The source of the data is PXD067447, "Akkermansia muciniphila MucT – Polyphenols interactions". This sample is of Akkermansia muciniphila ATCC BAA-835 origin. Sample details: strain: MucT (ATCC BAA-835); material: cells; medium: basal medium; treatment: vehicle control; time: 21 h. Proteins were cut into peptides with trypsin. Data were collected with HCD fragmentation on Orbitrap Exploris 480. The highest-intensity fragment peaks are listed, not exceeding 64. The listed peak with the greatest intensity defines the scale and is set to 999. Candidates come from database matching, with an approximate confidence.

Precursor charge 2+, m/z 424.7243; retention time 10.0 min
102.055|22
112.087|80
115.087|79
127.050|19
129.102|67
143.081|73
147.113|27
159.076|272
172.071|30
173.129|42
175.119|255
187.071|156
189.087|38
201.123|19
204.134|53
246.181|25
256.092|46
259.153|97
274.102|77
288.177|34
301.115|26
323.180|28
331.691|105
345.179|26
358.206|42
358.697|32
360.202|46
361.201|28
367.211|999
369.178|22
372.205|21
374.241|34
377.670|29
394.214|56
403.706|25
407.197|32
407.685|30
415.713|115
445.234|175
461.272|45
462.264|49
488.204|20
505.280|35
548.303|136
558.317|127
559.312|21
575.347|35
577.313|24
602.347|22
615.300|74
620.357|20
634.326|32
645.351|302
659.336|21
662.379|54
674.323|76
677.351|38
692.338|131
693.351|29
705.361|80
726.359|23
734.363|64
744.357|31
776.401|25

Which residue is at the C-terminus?
It is arginine (R).

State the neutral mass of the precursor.
It comes to 847.434 Da, via (m/z − 1.00728) × 2.

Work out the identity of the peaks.
y1+ +R at 175.119; y3+ +MR at 462.264; y4+ +L at 575.347; y4++ at 288.177; y5+ +S at 662.379; y5++ at 331.691; y6++ +A at 367.211; b2+ +DA at 187.071; b3+ +S at 274.102; b6+ +LMR at 674.323; y3-NH3+ at 445.234; y4-NH3+ at 558.317; y5-NH3+ at 645.351; y5-NH3++ at 323.180; y6-H2O++ at 358.206; y6-NH3++ at 358.697; b3-H2O+ at 256.092; b4-H2O+ at 369.178; a2+ at 159.076; precursor-H2O++ at 415.713; SL-CO internal at 173.129; SL internal at 201.123; R-NH3 immonium at 112.087

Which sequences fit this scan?
DASLMRR
Confidence in the match: 0.99
Could also be: nothing close

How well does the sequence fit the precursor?
m/z calculated: 424.7240. Resulting error: +0.7 ppm.

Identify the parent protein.
dTDP-glucose 4,6-dehydratase (Amuc_0209, B2UMA4), residues 60 to 66.

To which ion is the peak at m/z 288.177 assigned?
m/z 288.177, ion y4++, the last 4 residues (LMRR), charge 2+.

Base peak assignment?
The peak at m/z 367.211 is assigned to y6++, which represents the last 6 residues (ASLMRR), charge 2+.